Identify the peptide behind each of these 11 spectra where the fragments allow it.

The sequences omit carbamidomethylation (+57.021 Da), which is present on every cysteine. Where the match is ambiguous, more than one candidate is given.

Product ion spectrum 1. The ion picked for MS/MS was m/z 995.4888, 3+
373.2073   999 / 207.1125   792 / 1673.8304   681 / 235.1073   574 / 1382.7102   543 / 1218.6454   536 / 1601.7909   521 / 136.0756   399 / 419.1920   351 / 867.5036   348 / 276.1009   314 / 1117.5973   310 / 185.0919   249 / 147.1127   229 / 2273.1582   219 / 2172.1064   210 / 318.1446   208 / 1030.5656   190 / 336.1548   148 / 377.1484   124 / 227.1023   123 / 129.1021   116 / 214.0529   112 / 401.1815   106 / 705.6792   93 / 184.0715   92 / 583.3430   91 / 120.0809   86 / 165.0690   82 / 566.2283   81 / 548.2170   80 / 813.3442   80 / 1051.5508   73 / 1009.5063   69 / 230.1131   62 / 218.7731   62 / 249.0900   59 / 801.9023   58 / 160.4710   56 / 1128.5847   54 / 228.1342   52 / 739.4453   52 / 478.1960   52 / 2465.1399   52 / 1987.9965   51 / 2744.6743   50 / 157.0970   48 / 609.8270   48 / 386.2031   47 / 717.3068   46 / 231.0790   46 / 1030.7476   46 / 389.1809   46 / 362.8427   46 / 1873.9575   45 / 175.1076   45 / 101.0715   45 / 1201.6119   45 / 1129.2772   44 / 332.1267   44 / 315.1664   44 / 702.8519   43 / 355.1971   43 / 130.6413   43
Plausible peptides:
1) SFTTM(ox)QTALNSLAGYYTSYGARPIPEK isolated at M+1 - fairly high, 85%
Peak annotations:
y(1)	147.1127
y(3)	373.2073
y(5)	583.3430
y(6)	739.4453
y(8)	867.5036
y(9)	1030.5656
y(10)	1117.5973
y(11)	1218.6454
y(11)(2+)	609.8270
y(14)	1601.7909
b(2)	235.1073
b(3)	336.1548
b(7)	813.3442
y(1)-18	129.1021
y(3)-18	355.1971
y(11)-17	1201.6119
b(3)-18	318.1446
b(4)-18	419.1920
b(5)-18	566.2283
a(2)	207.1125
int PE	227.1023
int LN	228.1342
int QT	230.1131
int TM(ox)-18	231.0790
int TM(ox)	249.0900
int M(ox)Q	276.1009
int LNS	315.1664
int TM(ox)Q	377.1484
int ALNS	386.2031
int TTM(ox)Q	478.1960
immonium Q	101.0715
immonium F	120.0809
immonium Y	136.0756

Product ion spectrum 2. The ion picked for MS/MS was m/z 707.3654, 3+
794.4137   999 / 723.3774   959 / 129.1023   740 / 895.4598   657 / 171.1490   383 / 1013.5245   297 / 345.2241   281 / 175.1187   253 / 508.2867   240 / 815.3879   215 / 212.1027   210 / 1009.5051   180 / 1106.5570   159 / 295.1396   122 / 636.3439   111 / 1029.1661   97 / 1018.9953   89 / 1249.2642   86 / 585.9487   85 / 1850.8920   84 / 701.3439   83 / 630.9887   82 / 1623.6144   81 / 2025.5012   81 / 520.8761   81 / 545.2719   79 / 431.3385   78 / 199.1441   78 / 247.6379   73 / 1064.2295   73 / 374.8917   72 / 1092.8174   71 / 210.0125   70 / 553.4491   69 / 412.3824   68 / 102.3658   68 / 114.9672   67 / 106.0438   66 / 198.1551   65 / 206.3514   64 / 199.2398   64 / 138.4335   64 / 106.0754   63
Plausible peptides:
1) VVKLNTDENPNTASQYGIR isolated at M+1 - high, 99%
Peak annotations:
y(1)	175.1187
y(3)	345.2241
y(4)	508.2867
y(5)	636.3439
y(6)	723.3774
y(7)	794.4137
y(8)	895.4598
y(9)	1009.5051
y(10)	1106.5570
b(2)	199.1441
b(9)	1013.5245
y(10)-17(2+)	545.2719
a(2)	171.1490
int NP	212.1027

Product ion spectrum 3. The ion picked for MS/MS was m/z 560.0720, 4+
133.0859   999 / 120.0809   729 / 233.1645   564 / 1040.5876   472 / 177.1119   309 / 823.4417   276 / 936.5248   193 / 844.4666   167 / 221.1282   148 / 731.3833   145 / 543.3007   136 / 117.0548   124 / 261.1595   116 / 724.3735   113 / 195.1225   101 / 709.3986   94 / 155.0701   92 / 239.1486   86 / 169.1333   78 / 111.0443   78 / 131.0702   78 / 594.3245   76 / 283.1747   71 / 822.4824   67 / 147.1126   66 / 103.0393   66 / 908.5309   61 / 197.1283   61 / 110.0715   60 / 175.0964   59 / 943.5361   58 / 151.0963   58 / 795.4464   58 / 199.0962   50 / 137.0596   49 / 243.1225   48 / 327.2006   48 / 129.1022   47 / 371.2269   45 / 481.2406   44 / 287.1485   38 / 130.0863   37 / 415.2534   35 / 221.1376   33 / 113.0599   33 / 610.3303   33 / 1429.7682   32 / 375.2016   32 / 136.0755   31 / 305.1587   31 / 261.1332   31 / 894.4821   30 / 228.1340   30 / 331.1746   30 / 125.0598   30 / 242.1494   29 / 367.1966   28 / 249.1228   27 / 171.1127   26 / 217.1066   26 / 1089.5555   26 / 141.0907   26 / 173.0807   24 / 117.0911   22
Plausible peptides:
1) FINPIRDGAVLPVLHLNGYK isolated at M+1 - high, 99%
Peak annotations:
y(1)	147.1126
y(3)	367.1966
y(4)	481.2406
y(5)	594.3245
y(6)	731.3833
y(7)	844.4666
y(8)	943.5361
y(9)	1040.5876
b(2)	261.1595
b(3)	375.2016
b(6)(2+)	371.2269
y(1)-18	129.1022
y(1)-17	130.0863
a(2)	233.1645
int GAV	228.1340
int PIRDGA	610.3303
immonium H	110.0715
immonium F	120.0809
immonium Y	136.0755

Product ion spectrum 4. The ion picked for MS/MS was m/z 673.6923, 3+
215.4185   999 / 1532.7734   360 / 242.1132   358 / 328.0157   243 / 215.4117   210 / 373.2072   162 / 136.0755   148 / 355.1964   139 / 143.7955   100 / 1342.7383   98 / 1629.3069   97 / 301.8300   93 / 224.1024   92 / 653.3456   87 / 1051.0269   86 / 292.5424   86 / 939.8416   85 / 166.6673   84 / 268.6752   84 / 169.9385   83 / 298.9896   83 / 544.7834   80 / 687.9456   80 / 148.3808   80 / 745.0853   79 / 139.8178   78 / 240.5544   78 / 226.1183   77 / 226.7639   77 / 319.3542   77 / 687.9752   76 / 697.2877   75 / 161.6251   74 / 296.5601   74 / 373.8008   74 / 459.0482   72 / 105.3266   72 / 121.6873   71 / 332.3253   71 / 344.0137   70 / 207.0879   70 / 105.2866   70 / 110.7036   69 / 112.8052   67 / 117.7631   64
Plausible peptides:
1) ASTILPQM(ox)VGHTIAVHNGR isolated at M+1 - low, 60%
Peak annotations:
y(6)	653.3456
y(14)	1532.7734
b(4)	373.2072
b(3)-18	242.1132
b(4)-18	355.1964

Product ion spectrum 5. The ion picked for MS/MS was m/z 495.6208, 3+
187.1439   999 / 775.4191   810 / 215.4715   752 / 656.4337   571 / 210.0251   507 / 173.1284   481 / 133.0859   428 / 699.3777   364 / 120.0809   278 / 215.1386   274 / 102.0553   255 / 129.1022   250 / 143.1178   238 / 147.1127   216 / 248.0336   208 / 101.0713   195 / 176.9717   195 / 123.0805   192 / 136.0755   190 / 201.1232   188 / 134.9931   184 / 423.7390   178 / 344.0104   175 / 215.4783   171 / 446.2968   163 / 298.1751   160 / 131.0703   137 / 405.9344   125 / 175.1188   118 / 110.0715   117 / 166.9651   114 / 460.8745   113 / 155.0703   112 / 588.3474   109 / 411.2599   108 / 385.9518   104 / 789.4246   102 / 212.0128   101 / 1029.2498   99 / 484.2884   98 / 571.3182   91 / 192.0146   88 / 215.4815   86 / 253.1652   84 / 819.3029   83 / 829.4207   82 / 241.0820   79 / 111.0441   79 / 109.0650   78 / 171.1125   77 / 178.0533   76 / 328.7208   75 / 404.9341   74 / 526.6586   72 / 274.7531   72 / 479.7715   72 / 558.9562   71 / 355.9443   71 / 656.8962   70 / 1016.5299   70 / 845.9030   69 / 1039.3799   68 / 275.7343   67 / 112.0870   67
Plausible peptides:
1) IRVDSQEPLSIVK isolated at M+1 - high, 99%
Peak annotations:
y(1)	147.1127
y(4)	446.2968
y(6)	656.4337
y(6)(2+)	328.7208
b(4)	484.2884
b(5)	571.3182
b(6)	699.3777
y(1)-18	129.1022
y(4)-17(2+)	215.1386
b(2)-17	253.1652
immonium Q	101.0713
immonium E	102.0553
immonium R-17	112.0870

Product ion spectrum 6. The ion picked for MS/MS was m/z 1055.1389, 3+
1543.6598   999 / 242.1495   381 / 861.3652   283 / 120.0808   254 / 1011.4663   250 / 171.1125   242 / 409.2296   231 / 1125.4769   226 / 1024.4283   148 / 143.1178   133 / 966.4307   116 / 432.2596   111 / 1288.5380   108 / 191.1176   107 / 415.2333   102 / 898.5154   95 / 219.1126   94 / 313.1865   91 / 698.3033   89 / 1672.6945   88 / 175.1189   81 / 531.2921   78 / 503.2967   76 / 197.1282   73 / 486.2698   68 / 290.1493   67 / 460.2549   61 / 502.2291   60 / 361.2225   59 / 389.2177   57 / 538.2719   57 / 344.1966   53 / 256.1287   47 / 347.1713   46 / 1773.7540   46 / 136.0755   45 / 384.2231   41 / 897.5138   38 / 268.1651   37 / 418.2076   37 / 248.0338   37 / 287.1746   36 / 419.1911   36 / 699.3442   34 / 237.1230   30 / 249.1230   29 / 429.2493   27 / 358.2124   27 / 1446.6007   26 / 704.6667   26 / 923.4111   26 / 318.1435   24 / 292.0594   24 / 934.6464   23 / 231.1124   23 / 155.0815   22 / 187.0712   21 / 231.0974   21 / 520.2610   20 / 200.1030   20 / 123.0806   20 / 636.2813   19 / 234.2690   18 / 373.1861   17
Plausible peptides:
1) GLAFAAGESFTSTFTEPGTYTYYCEPHR isolated at M+3 - high, 99%
Peak annotations:
y(1)	175.1189
y(3)	409.2296
y(4)	538.2719
y(5)	698.3033
y(6)	861.3652
y(7)	1024.4283
y(8)	1125.4769
y(9)	1288.5380
y(11)	1446.6007
y(12)	1543.6598
y(13)	1672.6945
y(14)	1773.7540
b(2)	171.1125
b(3)	242.1495
b(4)	389.2177
b(5)	460.2549
b(6)	531.2921
y(4)-18	520.2610
b(8)-18	699.3442
a(2)	143.1178
a(4)	361.2225
a(5)	432.2596
a(6)	503.2967
int PG	155.0815
int GE	187.0712
int AF-28	191.1176
int AAG	200.1030
int AF	219.1126
int TE	231.0974
int FT-18	231.1124
int FT	249.1230
int PGT	256.1287
int AFA	290.1493
int FAAG	347.1713
int PGTY	419.1911
immonium F	120.0808
immonium Y	136.0755

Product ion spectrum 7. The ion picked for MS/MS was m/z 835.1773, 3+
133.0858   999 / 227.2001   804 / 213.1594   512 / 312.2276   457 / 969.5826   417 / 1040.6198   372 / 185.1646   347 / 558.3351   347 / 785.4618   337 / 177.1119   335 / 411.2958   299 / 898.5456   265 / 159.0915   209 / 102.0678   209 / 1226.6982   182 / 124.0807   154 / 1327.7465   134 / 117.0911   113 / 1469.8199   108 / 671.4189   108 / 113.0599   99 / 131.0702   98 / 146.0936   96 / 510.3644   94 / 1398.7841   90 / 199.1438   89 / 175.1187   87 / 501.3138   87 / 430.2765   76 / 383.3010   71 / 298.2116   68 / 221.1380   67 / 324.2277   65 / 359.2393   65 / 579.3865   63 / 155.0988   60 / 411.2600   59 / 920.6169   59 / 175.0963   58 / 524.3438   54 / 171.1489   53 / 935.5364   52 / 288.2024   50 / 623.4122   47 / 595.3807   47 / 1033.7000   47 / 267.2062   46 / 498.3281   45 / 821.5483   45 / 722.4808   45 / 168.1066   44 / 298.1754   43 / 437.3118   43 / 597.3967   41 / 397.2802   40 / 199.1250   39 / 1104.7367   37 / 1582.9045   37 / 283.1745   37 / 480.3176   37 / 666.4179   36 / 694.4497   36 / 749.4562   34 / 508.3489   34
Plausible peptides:
1) VIVVVSPLLIAATWAAINIGAAAIR isolated at M+1 - high, 99%
Peak annotations:
y(1)	175.1187
y(2)	288.2024
y(3)	359.2393
y(4)	430.2765
y(5)	501.3138
y(6)	558.3351
y(7)	671.4189
y(8)	785.4618
y(9)	898.5456
y(10)	969.5826
y(11)	1040.6198
y(12)	1226.6982
y(13)	1327.7465
y(14)	1398.7841
y(15)	1469.8199
y(16)	1582.9045
b(2)	213.1594
b(3)	312.2276
b(4)	411.2958
b(5)	510.3644
b(6)	597.3967
b(7)	694.4497
b(9)	920.6169
b(10)	1033.7000
b(11)	1104.7367
b(6)-18	579.3865
a(2)	185.1646
a(4)	383.3010
int VV-28	171.1489
int VV	199.1438
int SPL	298.1754
int VVV	298.2116
int PLL	324.2277
int SPLL	411.2600
int PLLI	437.3118
int PLLIA	508.3489
immonium W	159.0915

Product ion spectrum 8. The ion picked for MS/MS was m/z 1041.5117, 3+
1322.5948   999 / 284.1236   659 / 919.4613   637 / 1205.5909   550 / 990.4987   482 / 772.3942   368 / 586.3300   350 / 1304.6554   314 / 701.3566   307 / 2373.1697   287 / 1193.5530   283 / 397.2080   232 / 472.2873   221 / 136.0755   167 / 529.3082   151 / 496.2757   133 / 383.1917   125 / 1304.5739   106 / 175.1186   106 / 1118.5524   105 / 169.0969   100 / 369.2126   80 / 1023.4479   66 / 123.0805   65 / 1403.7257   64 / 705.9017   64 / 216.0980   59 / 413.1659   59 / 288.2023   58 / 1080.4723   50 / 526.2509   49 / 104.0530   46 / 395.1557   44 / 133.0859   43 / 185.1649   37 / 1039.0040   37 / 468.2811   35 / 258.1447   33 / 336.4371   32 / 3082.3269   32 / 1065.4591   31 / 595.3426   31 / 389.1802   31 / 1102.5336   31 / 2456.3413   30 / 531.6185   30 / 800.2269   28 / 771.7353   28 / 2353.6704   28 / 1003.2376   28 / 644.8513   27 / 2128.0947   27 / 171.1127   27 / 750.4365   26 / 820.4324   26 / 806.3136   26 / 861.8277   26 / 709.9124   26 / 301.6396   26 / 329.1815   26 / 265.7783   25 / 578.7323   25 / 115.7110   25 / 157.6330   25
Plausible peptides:
1) SAVANAEHNEGLEPADLVVSQAFADGGPSLR isolated at M+1 - high, 99%
Peak annotations:
y(1)	175.1186
y(2)	288.2023
y(4)	472.2873
y(5)	529.3082
y(6)	586.3300
y(7)	701.3566
y(8)	772.3942
y(9)	919.4613
y(10)	990.4987
y(11)	1118.5524
y(12)	1205.5909
y(13)	1304.6554
y(14)	1403.7257
b(3)	258.1447
b(4)	329.1815
b(10)	1023.4479
b(11)	1080.4723
b(12)	1193.5530
b(13)	1322.5948
b(13)-18	1304.5739
int PA	169.0969
int AV	171.1127
int SQ	216.0980
int PAD	284.1236
int GLEP	397.2080
int EPAD	413.1659
int PADLV	496.2757
int PADLVV	595.3426

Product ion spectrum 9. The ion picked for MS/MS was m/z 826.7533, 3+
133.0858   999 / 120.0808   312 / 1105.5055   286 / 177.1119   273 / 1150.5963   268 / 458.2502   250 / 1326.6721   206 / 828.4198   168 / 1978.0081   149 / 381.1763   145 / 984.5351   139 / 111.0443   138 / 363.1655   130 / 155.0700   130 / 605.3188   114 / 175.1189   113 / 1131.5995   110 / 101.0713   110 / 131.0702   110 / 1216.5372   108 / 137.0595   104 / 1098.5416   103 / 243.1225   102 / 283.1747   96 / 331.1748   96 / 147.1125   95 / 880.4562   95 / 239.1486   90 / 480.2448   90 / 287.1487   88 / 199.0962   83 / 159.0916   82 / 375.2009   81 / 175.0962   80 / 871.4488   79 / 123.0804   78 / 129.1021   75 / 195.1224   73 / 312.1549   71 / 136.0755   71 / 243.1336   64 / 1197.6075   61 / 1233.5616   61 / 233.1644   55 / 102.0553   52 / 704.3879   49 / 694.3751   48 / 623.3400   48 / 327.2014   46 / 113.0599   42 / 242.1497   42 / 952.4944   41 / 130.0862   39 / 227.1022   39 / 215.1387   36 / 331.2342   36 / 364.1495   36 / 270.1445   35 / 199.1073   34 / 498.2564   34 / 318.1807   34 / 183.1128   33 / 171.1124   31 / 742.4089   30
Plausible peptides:
1) LESGKGELGIFIQGNDDVFPWR isolated at M+1 - fairly high, 90%
Peak annotations:
y(1)	175.1189
y(3)	458.2502
y(4)	605.3188
y(5)	704.3879
y(9)	1105.5055
y(10)	1233.5616
b(2)	243.1336
b(9)	871.4488
b(10)	984.5351
b(11)	1131.5995
y(10)-17	1216.5372
b(3)-18	312.1549
b(5)-17	498.2564
a(2)	215.1387
int GIF	318.1807
immonium Q	101.0713
immonium E	102.0553
immonium F	120.0808
immonium W	159.0916

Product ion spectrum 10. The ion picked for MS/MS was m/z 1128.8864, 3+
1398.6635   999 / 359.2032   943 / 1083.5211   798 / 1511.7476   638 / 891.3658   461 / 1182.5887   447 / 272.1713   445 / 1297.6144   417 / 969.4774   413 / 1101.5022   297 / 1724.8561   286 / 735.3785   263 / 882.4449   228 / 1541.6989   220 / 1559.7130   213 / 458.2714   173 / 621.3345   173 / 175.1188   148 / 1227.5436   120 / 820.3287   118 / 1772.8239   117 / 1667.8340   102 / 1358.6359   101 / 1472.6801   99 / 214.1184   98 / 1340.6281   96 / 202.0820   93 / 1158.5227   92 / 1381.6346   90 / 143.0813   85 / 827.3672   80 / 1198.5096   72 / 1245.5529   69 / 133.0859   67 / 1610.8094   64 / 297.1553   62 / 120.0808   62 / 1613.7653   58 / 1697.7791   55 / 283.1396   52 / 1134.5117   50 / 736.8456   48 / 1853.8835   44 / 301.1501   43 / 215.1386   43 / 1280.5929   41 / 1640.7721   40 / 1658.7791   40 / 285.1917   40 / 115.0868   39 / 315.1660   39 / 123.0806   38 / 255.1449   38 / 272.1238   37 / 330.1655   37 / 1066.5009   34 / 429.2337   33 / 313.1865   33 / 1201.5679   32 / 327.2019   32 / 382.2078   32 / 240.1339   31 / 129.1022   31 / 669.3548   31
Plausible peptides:
1) AAEYM(ox)THAPLGSLNSVGGVITDVNSFNYVSPR isolated at M+2 - high, 99%
Peak annotations:
y(1)	175.1188
y(2)	272.1713
y(3)	359.2032
y(4)	458.2714
y(5)	621.3345
y(6)	735.3785
y(7)	882.4449
y(8)	969.4774
y(9)	1083.5211
y(10)	1182.5887
y(11)	1297.6144
y(12)	1398.6635
y(13)	1511.7476
y(14)	1610.8094
y(15)	1667.8340
y(16)	1724.8561
b(2)	143.0813
b(3)	272.1238
b(7)	820.3287
b(8)	891.3658
b(10)	1101.5022
b(11)	1158.5227
b(12)	1245.5529
b(13)	1358.6359
b(14)	1472.6801
b(14)(2+)	736.8456
b(15)	1559.7130
b(16)	1658.7791
b(18)	1772.8239
y(2)-17	255.1449
y(9)-17	1066.5009
y(11)-17	1280.5929
b(8)-64	827.3672
b(12)-18	1227.5436
b(13)-18	1340.6281
b(15)-18	1541.6989
b(16)-18	1640.7721
b(17)-18	1697.7791
b(19)-18	1853.8835
a(2)	115.0868
int NS	202.0820
int VN	214.1184
int IT	215.1386
int NSV-18	283.1396
int SLN-18	297.1553
int NSV	301.1501
int VGGV	313.1865
int SLN	315.1660
int GGVI	327.2019
int ITD	330.1655
int VITD	429.2337
immonium F	120.0808

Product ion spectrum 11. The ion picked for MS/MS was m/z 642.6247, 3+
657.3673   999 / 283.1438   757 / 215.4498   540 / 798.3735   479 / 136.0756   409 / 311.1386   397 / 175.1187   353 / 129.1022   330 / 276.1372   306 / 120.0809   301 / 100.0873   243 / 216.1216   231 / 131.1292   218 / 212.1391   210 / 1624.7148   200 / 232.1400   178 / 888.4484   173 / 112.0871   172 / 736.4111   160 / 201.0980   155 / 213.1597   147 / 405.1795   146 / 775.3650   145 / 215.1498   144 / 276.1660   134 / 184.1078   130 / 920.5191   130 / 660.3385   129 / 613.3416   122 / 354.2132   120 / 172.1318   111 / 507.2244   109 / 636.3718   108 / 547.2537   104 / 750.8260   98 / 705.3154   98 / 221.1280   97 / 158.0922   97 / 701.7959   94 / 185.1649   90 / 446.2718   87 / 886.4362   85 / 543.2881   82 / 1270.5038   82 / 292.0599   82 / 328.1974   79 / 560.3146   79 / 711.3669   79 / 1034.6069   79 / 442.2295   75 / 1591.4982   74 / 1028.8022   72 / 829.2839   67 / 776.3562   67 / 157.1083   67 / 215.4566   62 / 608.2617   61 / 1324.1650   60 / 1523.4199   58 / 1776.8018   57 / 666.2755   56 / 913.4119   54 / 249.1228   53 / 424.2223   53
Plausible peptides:
1) FYIVADGMGGHAGGEEASR isolated at M+2 - fairly high, 85%
Peak annotations:
y(1)	175.1187
y(7)	705.3154
y(8)	776.3562
y(9)	913.4119
y(13)(2+)	608.2617
y(16)(2+)	750.8260
y(18)	1776.8018
b(2)	311.1386
b(3)	424.2223
y(1)-18	157.1083
y(1)-17	158.0922
a(2)	283.1438
immonium R-17	112.0871
immonium F	120.0809
immonium Y	136.0756

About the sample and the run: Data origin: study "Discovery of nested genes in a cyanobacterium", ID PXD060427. The origin of the sample is Synechocystis sp. PCC 6803. The study combined ribosome profiling and deep proteomics to identify nested genes in the cyanobacterium Synechocystis sp. PCC 6803. FLAG-tagged proteins, including nested-gene products and their host-gene products, with sfGFP-FLAG as control, were expressed from a rhamnose-inducible plasmid and subjected to anti-FLAG co-immunoprecipitation in triplicate. High-density culture, rhamnose induction 24 h, bead lysis, DDM solubilisation, anti-FLAG M2 co-IP, FLAG peptide elution; Lys-C/trypsin digestion, StageTip cleanup; EASY-nLC 1200 C18 36 min gradient, Q Exactive HF DDA top7 HCD. The enzyme used for digestion was trypsin. For these measurements the instrument was Q Exactive HF. Fragments with a clear isotope pattern were recalculated as singly charged ions.